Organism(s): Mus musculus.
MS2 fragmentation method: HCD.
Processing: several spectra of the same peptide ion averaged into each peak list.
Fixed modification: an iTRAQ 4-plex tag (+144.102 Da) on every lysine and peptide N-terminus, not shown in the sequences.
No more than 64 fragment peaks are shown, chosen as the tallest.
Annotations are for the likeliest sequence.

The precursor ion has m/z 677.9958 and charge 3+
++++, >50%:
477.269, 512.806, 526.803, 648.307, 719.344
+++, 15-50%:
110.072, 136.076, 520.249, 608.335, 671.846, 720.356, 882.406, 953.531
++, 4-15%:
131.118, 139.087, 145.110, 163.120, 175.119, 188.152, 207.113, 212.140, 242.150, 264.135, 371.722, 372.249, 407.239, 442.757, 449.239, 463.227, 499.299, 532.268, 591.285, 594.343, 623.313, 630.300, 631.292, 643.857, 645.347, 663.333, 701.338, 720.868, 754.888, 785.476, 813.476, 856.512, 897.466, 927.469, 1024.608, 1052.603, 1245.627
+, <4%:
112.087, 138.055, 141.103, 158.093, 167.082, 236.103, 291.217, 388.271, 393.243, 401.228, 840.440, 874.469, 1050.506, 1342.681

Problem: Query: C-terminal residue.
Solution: The residue is arginine (R).

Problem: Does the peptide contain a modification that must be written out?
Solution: Yes. To report: phosphorylation on S9.

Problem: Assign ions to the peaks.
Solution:
- y1+ +R, 175.119
- y5+, 463.227
- y6+ +G, 520.249
- y7+ +A, 591.285
- y8+ +G, 648.307
- y9+ +A, 719.344
- y10+ +Y, 882.406
- b6++, 371.722
- b7+ +A, 813.476
- b7++, 407.239
- b8++ +A, 442.757
- y1-NH3+, 158.093
- y8-H2O+, 630.300
- y9-H2O+, 701.338
- y12-H3PO4+, 1050.506
- b9-H3PO4+, 953.531
- b9-H3PO4++, 477.269
- b10-H3PO4+, 1052.603
- b10-H3PO4++, 526.803
- b11-H3PO4++, 608.335
- b12-H3PO4++, 643.857
- a7+, 785.476
- imm R-NH3, 112.087
- imm Y, 136.076
- intact tag, 145.110
- y9+ iso1, 720.356

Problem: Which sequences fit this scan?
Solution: VRPASSAAS[Phospho]VYAGAGGSGSR (confidence 99%)

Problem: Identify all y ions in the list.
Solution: y1, y5, y6, y7, y8, y9 and y10.

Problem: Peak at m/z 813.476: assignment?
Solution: Peak m/z 813.476 -> b7+: the first 7 residues (VRPASSA), charge 1+.